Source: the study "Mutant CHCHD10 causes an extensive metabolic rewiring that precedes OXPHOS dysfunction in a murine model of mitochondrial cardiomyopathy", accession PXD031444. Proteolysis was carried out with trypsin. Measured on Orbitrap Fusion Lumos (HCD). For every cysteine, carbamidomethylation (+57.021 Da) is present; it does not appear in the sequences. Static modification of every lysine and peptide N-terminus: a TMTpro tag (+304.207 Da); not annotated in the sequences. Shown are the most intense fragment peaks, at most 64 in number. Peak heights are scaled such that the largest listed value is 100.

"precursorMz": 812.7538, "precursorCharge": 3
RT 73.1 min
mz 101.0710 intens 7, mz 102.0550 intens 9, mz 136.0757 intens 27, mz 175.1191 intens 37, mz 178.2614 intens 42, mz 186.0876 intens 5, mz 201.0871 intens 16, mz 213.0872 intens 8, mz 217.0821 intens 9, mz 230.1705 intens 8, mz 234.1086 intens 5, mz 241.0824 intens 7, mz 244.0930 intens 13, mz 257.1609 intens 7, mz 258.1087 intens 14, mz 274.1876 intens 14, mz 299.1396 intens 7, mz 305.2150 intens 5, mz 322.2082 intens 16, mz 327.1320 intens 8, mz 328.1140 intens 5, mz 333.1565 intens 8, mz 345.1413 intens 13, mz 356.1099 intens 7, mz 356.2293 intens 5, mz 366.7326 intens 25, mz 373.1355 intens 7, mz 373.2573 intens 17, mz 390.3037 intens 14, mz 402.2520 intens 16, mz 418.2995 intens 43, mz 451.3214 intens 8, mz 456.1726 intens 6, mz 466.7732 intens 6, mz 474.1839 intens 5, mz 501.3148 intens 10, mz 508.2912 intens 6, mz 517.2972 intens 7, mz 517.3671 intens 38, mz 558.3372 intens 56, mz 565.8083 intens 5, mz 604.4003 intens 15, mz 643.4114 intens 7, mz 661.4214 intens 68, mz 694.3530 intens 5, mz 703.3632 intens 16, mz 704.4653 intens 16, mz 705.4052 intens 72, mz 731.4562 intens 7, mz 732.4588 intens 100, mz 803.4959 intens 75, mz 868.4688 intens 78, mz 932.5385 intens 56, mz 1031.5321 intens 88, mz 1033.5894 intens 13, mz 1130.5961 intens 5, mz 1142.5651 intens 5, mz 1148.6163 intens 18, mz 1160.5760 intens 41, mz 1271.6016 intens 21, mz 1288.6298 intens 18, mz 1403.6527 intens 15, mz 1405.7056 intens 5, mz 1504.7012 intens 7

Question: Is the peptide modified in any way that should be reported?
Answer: Nope.

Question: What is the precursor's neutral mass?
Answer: 2435.240 Da = 3 × (m/z − 1.00728).

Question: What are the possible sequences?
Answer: IVSGAAETDQEYYFGQVVR
Assignment confidence: confident
Competing matches: nothing close

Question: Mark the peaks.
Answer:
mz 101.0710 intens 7 imm(Q), mz 102.0550 intens 9 imm(E), mz 136.0757 intens 27 imm(Y), mz 175.1191 intens 37 y1, mz 178.2614 intens 42 none, mz 186.0876 intens 5 internal-GQ, mz 201.0871 intens 16 internal-AE, mz 213.0872 intens 8 none, mz 217.0821 intens 9 internal-TD, mz 230.1705 intens 8 none, mz 234.1086 intens 5 none, mz 241.0824 intens 7 none, mz 244.0930 intens 13 internal-DQ, mz 257.1609 intens 7 y2-NH3, mz 258.1087 intens 14 internal-QE, mz 274.1876 intens 14 y2, mz 299.1396 intens 7 internal-YY-CO, mz 305.2150 intens 5 tag ion, mz 322.2082 intens 16 none, mz 327.1320 intens 8 internal-YY, mz 328.1140 intens 5 none, mz 333.1565 intens 8 internal-FGQ, mz 345.1413 intens 13 internal-TDQ, mz 356.1099 intens 7 none, mz 356.2293 intens 5 y3-NH3, mz 366.7326 intens 25 none, mz 373.1355 intens 7 internal-DQE, mz 373.2573 intens 17 y3, mz 390.3037 intens 14 a1, mz 402.2520 intens 16 none, mz 418.2995 intens 43 b1, mz 451.3214 intens 8 none, mz 456.1726 intens 6 none, mz 466.7732 intens 6 none, mz 474.1839 intens 5 internal-ETDQ, mz 501.3148 intens 10 y4, mz 508.2912 intens 6 none, mz 517.2972 intens 7 none, mz 517.3671 intens 38 b2, mz 558.3372 intens 56 y5, mz 565.8083 intens 5 none, mz 604.4003 intens 15 b3, mz 643.4114 intens 7 b4-H2O, mz 661.4214 intens 68 b4, mz 694.3530 intens 5 none, mz 703.3632 intens 16 none, mz 704.4653 intens 16 a5, mz 705.4052 intens 72 y6, mz 731.4562 intens 7 none, mz 732.4588 intens 100 b5, mz 803.4959 intens 75 b6, mz 868.4688 intens 78 y7, mz 932.5385 intens 56 b7, mz 1031.5321 intens 88 y8, mz 1033.5894 intens 13 b8, mz 1130.5961 intens 5 b9-H2O, mz 1142.5651 intens 5 y9-H2O, mz 1148.6163 intens 18 b9, mz 1160.5760 intens 41 y9, mz 1271.6016 intens 21 y10-NH3, mz 1288.6298 intens 18 y10, mz 1403.6527 intens 15 y11, mz 1405.7056 intens 5 b11, mz 1504.7012 intens 7 y12

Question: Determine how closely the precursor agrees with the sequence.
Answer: Calculation gives m/z 812.7504, hence an error of +4.2 ppm.

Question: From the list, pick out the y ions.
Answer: y1, y2, y3, y4, y5, y6, y7, y8, y9, y10, y11 and y12.